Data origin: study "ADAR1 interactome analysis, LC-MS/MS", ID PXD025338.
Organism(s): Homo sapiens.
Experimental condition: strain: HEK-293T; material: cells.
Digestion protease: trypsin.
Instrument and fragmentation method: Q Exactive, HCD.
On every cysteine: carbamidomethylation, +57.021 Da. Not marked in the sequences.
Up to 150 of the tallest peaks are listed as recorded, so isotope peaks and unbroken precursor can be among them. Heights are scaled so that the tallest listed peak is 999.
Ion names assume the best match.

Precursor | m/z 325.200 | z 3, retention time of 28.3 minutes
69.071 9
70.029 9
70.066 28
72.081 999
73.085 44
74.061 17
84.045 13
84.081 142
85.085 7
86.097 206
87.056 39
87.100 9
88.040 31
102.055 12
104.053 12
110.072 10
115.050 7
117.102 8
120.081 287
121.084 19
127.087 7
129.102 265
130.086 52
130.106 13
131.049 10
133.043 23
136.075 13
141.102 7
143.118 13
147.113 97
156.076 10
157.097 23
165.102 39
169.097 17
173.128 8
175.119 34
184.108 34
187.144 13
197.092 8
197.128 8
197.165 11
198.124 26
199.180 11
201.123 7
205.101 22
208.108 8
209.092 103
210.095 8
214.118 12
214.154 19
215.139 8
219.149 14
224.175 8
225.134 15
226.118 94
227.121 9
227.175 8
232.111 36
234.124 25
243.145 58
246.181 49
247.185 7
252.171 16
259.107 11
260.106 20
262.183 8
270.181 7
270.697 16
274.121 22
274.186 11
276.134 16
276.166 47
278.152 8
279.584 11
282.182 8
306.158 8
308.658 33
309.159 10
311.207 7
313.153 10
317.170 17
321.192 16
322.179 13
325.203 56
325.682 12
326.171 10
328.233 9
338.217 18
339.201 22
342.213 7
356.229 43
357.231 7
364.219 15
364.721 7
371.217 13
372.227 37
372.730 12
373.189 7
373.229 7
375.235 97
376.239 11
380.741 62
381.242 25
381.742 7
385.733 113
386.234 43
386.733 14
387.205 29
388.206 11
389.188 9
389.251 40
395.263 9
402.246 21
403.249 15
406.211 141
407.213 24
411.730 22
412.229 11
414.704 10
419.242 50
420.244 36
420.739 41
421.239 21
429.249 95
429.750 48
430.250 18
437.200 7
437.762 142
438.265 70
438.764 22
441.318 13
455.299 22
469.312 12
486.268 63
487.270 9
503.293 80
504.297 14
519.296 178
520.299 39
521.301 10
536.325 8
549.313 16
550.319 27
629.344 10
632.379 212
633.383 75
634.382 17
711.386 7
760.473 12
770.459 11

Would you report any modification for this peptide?
The answer is no.

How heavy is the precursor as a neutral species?
Mass (neutral) 972.578 Da, computed as (m/z − 1.00728) × 3.

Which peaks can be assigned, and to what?
72.08 -> immonium V; 73.09 -> immonium V isotope; 74.06 -> y1(2+); 84.08 -> immonium K-NH3; 85.09 -> immonium K-NH3 isotope; 86.10 -> immonium L/I; 87.06 -> immonium N; 87.10 -> immonium L/I isotope; 129.10 -> y1-H2O; 130.09 -> y1-NH3; 130.11 -> y1-H2O isotope; 133.04 -> immonium C(cam); 147.11 -> y1; 197.09 -> b2-NH3; 199.18 -> int. LI-CO; 214.12 -> b2; 219.15 -> b4-H2O(2+); 227.18 -> int. LI; 232.11 -> int. CV-CO; 243.15 -> int. NK; 246.18 -> y2; 247.19 -> y2 isotope; 260.11 -> int. CV; 274.12 -> int. IC; 342.21 -> b3; 356.23 -> int. NKL; 357.23 -> int. NKL isotope; 372.23 -> y6-NH3(2+); 372.73 -> y6-NH3(2+) isotope; 373.19 -> int. ICV; 373.23 -> y6-NH3(2+) 2nd isotope; 380.74 -> y6(2+); 381.24 -> y6(2+) isotope; 381.74 -> y6(2+) 2nd isotope; 387.21 -> int. LIC; 388.21 -> int. LIC isotope; 389.19 -> y3-NH3; 406.21 -> y3; 407.21 -> y3 isotope; 429.25 -> y7-NH3(2+); 429.75 -> y7-NH3(2+) isotope; 430.25 -> y7-NH3(2+) 2nd isotope; 437.76 -> y7(2+); 438.27 -> y7(2+) isotope; 438.76 -> y7(2+) 2nd isotope; 455.30 -> b4; 469.31 -> int. NKLI; 519.30 -> y4; 520.30 -> y4 isotope; 521.30 -> y4 2nd isotope; 632.38 -> y5; 633.38 -> y5 isotope; 634.38 -> y5 2nd isotope; 711.39 -> b6-NH3; 760.47 -> y6

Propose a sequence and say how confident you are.
VNKLICVK (0.99)

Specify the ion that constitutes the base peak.
m/z: 72.081 | Ion: immonium V | Description: the immonium ion of valine

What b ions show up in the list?
b2, b3 and b4.